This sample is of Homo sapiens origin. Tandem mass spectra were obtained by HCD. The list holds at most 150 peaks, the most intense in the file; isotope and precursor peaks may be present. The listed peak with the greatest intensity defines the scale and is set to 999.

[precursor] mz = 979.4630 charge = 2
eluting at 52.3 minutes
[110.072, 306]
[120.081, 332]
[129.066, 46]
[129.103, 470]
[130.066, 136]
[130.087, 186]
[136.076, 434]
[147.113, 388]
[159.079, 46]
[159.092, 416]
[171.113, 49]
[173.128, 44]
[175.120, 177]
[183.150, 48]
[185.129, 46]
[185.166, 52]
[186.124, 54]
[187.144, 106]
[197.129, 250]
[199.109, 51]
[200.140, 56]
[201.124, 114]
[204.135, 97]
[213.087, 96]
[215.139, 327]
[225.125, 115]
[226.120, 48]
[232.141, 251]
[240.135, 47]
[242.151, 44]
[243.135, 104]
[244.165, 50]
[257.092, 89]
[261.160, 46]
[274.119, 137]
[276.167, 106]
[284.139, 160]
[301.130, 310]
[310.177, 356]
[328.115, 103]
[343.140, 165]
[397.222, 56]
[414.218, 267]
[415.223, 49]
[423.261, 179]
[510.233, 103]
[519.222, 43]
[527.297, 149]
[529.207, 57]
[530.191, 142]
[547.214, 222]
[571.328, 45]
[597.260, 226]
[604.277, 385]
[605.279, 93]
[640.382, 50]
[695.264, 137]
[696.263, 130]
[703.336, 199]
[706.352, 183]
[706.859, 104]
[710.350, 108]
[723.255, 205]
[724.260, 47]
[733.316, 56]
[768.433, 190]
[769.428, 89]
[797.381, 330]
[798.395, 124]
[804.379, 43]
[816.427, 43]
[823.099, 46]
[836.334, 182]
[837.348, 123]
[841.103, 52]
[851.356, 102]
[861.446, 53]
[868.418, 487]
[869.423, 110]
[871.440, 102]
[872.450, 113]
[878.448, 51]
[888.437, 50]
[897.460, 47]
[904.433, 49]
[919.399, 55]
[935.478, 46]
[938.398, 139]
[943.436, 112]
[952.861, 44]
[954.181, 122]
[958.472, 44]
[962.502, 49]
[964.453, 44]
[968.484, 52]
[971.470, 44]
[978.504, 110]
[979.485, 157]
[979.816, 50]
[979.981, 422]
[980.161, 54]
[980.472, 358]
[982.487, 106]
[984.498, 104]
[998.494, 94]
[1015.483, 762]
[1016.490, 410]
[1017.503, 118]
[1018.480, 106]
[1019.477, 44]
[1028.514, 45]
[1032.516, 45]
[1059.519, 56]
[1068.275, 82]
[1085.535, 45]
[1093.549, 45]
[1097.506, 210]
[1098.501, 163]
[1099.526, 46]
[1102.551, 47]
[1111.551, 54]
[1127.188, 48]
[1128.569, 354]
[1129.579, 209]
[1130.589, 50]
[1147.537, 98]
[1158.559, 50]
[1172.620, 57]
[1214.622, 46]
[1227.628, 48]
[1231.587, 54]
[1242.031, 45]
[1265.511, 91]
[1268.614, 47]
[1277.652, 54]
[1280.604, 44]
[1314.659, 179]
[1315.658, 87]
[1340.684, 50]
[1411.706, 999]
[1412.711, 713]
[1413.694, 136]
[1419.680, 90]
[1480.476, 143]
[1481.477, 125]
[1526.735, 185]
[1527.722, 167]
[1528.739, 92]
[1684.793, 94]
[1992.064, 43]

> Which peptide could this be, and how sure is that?
WSSADPWLFASLSYDGR - 99%

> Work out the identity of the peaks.
y1 at 175.120, y2 at 232.141, y4 at 510.233, y5 at 597.260, y6 at 710.350, y7 at 797.381, y8 at 868.418, y9 at 1015.483, y10 at 1128.569, y11 at 1314.659, y12 at 1411.706, y12^2 at 706.352, y13 at 1526.735, y15 at 1684.793, b2 at 274.119, b5 at 547.214, b8 at 943.436, y10-17 at 1111.551, b3-18 at 343.140, b5-18 at 529.207, a5 at 519.222, internal SL-28 at 173.128, internal SL at 201.124, internal DP at 213.087, internal LF at 261.160, internal PW at 284.139, internal PWL at 397.222, imm F at 120.081, imm Y at 136.076, imm W at 159.092, y12^2 13C at 706.859, y8 13C at 869.423, y9 13C at 1016.490, y10 13C at 1129.579, y10 13C2 at 1130.589, y11 13C at 1315.658, y12 13C at 1412.711

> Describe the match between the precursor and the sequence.
We calculate m/z 979.4576, so the error is +5.5 ppm.

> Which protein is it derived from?
EARP and GARP complex-interacting protein 1 (EIPR1, Q53HC9), residues 355 to 371.